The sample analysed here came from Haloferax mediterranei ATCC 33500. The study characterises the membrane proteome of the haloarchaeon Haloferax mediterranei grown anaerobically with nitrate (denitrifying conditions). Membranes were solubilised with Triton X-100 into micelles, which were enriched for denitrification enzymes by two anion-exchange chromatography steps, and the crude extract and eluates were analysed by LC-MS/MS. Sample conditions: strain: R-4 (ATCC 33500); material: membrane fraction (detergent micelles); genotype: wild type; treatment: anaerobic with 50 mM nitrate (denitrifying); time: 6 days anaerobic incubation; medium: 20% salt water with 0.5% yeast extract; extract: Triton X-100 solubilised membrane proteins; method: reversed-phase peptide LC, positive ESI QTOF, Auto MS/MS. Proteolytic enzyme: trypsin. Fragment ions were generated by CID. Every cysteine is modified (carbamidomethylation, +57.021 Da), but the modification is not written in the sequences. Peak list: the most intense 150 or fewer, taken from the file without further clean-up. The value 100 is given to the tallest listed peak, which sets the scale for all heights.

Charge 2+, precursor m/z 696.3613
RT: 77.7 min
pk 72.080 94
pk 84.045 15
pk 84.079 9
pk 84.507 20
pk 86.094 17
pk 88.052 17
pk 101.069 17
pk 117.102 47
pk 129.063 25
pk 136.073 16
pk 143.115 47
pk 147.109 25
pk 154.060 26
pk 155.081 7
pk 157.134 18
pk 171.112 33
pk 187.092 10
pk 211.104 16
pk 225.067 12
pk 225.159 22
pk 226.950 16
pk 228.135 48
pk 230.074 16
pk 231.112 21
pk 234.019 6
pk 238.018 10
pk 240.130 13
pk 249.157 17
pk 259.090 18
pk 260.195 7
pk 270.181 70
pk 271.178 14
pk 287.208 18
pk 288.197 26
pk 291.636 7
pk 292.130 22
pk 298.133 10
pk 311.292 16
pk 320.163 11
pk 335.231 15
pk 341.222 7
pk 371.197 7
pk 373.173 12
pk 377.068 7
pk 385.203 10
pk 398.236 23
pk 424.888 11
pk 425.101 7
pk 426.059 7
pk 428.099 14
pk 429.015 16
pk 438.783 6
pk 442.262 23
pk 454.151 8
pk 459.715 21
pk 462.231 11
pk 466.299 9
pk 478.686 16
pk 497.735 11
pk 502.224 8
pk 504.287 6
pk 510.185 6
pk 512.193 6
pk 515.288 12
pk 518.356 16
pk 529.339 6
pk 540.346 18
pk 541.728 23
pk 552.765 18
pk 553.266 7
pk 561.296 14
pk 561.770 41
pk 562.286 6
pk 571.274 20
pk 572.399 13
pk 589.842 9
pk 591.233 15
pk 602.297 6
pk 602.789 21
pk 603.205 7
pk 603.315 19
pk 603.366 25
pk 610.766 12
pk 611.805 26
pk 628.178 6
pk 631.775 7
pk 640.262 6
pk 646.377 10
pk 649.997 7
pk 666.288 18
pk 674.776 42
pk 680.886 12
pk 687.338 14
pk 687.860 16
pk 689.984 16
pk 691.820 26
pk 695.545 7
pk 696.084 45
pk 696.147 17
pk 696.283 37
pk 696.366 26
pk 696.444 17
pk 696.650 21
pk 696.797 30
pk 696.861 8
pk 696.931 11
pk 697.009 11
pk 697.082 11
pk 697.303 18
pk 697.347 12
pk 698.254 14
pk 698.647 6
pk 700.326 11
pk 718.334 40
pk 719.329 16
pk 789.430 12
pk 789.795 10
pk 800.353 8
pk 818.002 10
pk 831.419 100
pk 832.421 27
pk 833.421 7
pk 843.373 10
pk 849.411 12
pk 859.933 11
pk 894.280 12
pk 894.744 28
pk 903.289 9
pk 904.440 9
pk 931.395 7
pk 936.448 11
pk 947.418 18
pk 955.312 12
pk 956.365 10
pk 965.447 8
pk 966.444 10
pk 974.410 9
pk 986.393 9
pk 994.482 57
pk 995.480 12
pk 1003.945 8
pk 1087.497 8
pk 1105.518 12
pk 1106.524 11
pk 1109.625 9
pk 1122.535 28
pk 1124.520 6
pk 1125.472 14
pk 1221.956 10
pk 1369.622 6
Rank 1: GLVQYLN[Deamidated]DAELR
How sure: 99%
Mods: deamidation on N7
Monoisotopic mass: 1390.7092 Da
Error: -0.9 ppm
Matched intensity: 33%
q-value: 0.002
Protein match: Small ribosomal subunit protein uS9 (rps9P, I3R8A3)
Position in protein: 84-95
Taxon: Haloferax mediterranei
Observed mass: 1390.708 Da
Matched peaks: 72.08: immonium V, 84.05: immonium E-H2O, 86.09: immonium L/I, 136.07: immonium Y, 143.12: a2, 171.11: b2, 270.18: b3, 271.18: y2-NH3, 288.20: y2, 398.24: b4, 497.74: y8²⁺, 552.77: y9-H2O²⁺, 553.27: y9-H2O²⁺ iso1, 561.30: b5, 561.77: y9²⁺, 602.30: y10-H2O²⁺, 602.79: y10-NH3²⁺, 603.32: y5, 687.86: parent-NH3²⁺, 700.33: y6-H2O, 718.33: y6, 789.43: b7, 831.42: y7, 832.42: y7 iso1, 833.42: y7 iso2, 904.44: b8, 994.48: y8, 995.48: y8 iso1, 1087.50: b10-NH3, 1105.52: y9-NH3, 1106.52: y9-NH3 iso1, 1122.54: y9